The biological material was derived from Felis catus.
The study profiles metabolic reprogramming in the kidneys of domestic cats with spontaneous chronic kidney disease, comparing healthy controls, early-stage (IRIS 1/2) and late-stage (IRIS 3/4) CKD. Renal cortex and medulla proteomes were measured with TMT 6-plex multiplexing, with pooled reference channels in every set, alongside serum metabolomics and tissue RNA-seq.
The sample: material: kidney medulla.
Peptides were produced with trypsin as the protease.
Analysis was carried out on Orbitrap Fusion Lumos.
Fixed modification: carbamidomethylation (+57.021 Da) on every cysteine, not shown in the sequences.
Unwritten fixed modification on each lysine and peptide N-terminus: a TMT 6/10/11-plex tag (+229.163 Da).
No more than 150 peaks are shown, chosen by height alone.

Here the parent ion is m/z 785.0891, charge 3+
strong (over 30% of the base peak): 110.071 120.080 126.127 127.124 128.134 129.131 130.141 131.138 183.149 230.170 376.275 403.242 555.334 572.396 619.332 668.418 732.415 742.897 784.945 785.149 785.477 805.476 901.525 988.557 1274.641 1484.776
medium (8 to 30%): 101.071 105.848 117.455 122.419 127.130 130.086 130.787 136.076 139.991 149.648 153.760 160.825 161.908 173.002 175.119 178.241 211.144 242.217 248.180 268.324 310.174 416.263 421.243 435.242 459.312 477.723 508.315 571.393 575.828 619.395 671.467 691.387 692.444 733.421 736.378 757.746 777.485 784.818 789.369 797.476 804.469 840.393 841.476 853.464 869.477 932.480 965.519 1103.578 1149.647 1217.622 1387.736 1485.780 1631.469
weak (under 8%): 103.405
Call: M(ox)ELLHPLGNDSPIAGFLQR
Estimated confidence: very strong
Modifications: oxidation on M1
Formula: C102[13C]4H170N27[15N]O30S
Monoisotopic mass: 2352.2463 Da
Precursor mass error: -0.3 ppm
Share of listed intensity explained: 59%
Order taken from the database: M1-L3, A14-F16, L17-Q18
Fragment ions:
- 175.119: y1 +R
- 416.263: y3 +LQ
- 691.387: y6 +AGF
- 804.469: y7 +I
- 901.525: y8 +P
- 988.557: y9 +S
- 1103.578: y10 +D
- 1217.622: y11 +N
- 1274.641: y12 +G
- 1387.736: y13 +L
- 1484.776: y14 +P
- 742.897: y14^2
- 619.332: b3 +M(ox)EL
- 732.415: b4 +L
- 869.477: b5 +H
- 435.242: b5^2
- 555.334: b3-CH4SO
- 668.418: b4-CH4SO
- 805.476: b5-CH4SO
- 1485.780: b12-CH4SO
- 841.476: a5
- 183.149: internal-PL-CO
- 211.144: internal-PL
- 101.071: imm. Q
- 110.071: imm. H
- 120.080: imm. F
- 230.170: tag ion
- 126.127: reporter
- 127.124: reporter
- 127.130: reporter
- 128.134: reporter
- 129.131: reporter
- 130.141: reporter
- 131.138: reporter
- 733.421: b4 isotope